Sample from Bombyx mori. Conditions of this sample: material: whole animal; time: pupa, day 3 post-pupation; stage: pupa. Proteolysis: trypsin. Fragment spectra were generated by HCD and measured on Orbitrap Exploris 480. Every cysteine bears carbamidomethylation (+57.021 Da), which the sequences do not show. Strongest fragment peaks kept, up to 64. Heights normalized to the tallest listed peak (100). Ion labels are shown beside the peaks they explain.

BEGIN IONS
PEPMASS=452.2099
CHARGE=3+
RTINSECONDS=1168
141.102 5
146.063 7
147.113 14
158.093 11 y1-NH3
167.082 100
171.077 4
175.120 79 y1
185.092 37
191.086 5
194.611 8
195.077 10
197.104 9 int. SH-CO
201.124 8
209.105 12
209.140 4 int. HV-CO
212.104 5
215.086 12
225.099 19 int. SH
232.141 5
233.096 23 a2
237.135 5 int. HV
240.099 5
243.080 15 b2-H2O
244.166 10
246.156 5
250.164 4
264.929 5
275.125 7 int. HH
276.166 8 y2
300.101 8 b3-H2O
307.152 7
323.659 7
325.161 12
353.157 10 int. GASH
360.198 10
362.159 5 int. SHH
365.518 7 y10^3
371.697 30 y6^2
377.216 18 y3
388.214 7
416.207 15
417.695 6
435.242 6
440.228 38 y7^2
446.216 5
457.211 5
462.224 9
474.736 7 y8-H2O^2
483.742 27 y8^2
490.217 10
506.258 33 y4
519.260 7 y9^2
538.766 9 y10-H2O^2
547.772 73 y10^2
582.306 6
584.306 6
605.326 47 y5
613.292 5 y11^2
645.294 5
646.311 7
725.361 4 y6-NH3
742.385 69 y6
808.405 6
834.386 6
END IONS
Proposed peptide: EMGASHHVETTR
Conf.: 99%
Calculated monoisotopic mass: 1353.6095 Da | Precursor mass error: -1.2 ppm | Intensity explained: 59% | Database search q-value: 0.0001 | Source protein: HIG1 domain-containing protein (101746217, A0A8R1WRG4) | Position in protein: 18-29 | Organism: Bombyx mori | Neutral mass: 1353.608 Da